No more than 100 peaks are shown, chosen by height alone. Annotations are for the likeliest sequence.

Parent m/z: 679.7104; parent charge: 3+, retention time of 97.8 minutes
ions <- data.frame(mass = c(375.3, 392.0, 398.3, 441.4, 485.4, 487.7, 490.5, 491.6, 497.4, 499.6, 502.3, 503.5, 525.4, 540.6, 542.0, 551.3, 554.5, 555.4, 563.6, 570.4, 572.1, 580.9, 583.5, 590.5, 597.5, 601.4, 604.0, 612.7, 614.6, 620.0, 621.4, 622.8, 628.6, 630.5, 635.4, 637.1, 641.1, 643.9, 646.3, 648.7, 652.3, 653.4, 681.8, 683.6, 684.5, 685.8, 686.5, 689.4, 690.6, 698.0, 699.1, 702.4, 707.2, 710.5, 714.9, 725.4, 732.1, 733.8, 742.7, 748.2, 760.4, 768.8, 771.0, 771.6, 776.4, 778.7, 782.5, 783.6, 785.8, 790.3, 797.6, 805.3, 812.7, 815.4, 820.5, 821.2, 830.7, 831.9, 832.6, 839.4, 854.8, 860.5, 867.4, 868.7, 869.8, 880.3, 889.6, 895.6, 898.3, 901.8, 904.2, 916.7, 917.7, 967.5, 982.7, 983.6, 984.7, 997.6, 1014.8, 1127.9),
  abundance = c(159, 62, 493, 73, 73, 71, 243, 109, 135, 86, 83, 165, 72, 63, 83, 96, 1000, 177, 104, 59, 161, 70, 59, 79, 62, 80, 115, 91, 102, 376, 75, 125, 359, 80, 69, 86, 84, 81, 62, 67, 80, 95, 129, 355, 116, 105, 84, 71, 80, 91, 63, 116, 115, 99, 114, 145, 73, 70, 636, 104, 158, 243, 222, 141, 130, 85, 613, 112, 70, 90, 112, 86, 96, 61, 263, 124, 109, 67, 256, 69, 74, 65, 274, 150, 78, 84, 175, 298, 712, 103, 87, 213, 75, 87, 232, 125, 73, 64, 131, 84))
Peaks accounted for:
y4: 398.3
y5 +V: 497.4
y6 +G: 554.5
y7 +E: 683.6
y8 +V: 782.5
y8²⁺: 392.0
y9 +L: 895.6
y16²⁺: 832.6
y17²⁺ +M: 898.3
b4: 502.3
b6 +SL: 702.4
b10²⁺: 572.1
b11²⁺ +L: 628.6
b13²⁺ +VE: 742.7
b14²⁺ +G: 771.0
b15²⁺ +V: 820.5
y6+i: 555.4
y7+i: 684.5
y8+i: 783.6
Putative IDs:
#1 NQMQSLKALQLVEGVPGPK | confident, 99%
Molecular formula: C89H153N25O27S
Theoretical neutral mass: 2036.1088 Da
Precursor error: +0.3 ppm
Bond coverage: 10 of 18
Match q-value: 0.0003
Measured neutral mass: 2036.109 Da

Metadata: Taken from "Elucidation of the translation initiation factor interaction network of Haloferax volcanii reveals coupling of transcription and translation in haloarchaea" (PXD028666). This one is from Haloferax volcanii. Conditions of this sample: material: cytoplasmic extract, nickel affinity eluate; extract: His6-tag co-affinity isolation, tryptic digest. Proteins were subjected to digestion with trypsin. Instrument: LTQ Orbitrap Velos, CID. Low-resolution MS/MS; allow 0.5 m/z on fragment masses.